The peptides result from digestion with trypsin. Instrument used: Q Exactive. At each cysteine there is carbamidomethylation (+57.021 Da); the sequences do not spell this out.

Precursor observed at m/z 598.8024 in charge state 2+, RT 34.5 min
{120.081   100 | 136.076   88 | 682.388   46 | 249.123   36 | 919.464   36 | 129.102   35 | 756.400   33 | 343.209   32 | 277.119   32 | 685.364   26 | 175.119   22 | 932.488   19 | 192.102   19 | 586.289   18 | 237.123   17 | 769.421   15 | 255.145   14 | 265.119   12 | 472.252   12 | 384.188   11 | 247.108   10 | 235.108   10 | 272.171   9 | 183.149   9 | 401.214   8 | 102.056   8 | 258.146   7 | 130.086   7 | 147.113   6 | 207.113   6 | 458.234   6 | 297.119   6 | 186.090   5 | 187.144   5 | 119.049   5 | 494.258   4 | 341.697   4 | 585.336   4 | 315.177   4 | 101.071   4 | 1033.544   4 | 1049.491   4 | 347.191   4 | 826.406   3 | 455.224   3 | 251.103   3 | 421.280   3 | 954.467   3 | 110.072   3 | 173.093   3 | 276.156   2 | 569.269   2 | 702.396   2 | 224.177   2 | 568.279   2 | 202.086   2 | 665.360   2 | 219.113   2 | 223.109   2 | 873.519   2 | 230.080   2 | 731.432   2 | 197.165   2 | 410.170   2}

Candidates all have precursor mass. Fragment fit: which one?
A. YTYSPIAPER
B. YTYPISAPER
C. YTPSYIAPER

Chosen: A (YTYSPIAPER).

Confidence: 0.98
Assignments: 175.119 [y1], 401.214 [y3], 472.252 [y4], 585.336 [y5], 682.388 [y6], 341.697 [y6²⁺], 769.421 [y7], 932.488 [y8], 265.119 [b2], 384.188 [y3-NH3], 455.224 [y4-NH3], 665.360 [y6-NH3], 458.234 [y8-NH3²⁺], 247.108 [b2-H2O], 410.170 [b3-H2O], 237.123 [a2], 102.056 [immonium E], 136.076 [immonium Y]
Likely co-fragmented peptide: KLQGQFFAEK/2 at m/z 598.33, with 147.113 [y1], 276.156 [y2], 347.191 [y3], 494.258 [y4], 702.396 [b6], 826.406 [y7], 954.467 [y8]